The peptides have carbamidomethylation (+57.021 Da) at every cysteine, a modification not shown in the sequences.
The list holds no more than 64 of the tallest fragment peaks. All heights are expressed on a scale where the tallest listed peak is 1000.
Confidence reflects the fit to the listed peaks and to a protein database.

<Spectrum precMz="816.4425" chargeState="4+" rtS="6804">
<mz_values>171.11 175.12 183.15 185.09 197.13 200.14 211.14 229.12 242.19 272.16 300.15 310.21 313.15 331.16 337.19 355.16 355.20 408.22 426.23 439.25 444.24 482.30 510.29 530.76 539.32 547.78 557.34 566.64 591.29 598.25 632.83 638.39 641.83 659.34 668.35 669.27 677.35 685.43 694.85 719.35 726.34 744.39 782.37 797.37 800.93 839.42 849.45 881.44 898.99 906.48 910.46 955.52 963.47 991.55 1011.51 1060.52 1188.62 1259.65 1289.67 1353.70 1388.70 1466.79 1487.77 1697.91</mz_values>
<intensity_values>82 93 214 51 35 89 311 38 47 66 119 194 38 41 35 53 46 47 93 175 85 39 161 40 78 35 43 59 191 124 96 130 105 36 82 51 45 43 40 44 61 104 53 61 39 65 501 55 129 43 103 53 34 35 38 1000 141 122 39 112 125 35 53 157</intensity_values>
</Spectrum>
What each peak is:
* 171.11 = b2
* 175.12 = y1
* 183.15 = internal PL-CO
* 197.13 = internal VP
* 200.14 = internal AK
* 211.14 = internal PL
* 229.12 = internal VE
* 242.19 = internal LK
* 272.16 = b3
* 300.15 = internal DAI
* 310.21 = internal IVP
* 331.16 = internal GTTA
* 355.16 = internal PGAE
* 355.20 = b4-H2O
* 426.23 = b5-H2O
* 439.25 = internal PLVE
* 444.24 = b5
* 510.29 = internal PLVEA
* 530.76 = y9++
* 539.32 = b6-H2O
* 566.64 = y15+++
* 591.29 = y5
* 632.83 = b14-H2O++
* 638.39 = internal PLVEAK
* 641.83 = b14++
* 668.35 = b15-H2O++
* 677.35 = b15++
* 685.43 = b7
* 694.85 = y12++
* 719.35 = y6
* 744.39 = y13++
* 800.93 = y14++
* 849.45 = y15++
* 898.99 = y16++
* 963.47 = y8
* 1060.52 = y9
* 1188.62 = y10
* 1259.65 = y11
* 1289.67 = y25++
* 1353.70 = b15
* 1388.70 = y12
* 1466.79 = b16
* 1487.77 = y13
* 1697.91 = y15
Rank 1: LGTTALKPGAEGADAIVPLVEAKPIMQPFGDR
Chance of being right: 99%
Modifications: none; Chemical formula: C146H240N38O44S; Share of listed intensity explained: 84%; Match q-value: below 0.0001; Species: Ruegeria pomeroyi; Residues the ladder does not order: L1-G2, T4-A5, L6-K7, P8-D14, I25-M26, P28-D31

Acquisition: Species listed for the study: Alteromonas macleodii and Ruegeria pomeroyi DSS-3. The sample: strain: DSS-3; material: cells; medium: glucose + acetate. Cleaved with trypsin. The instrument in this experiment was Orbitrap Fusion.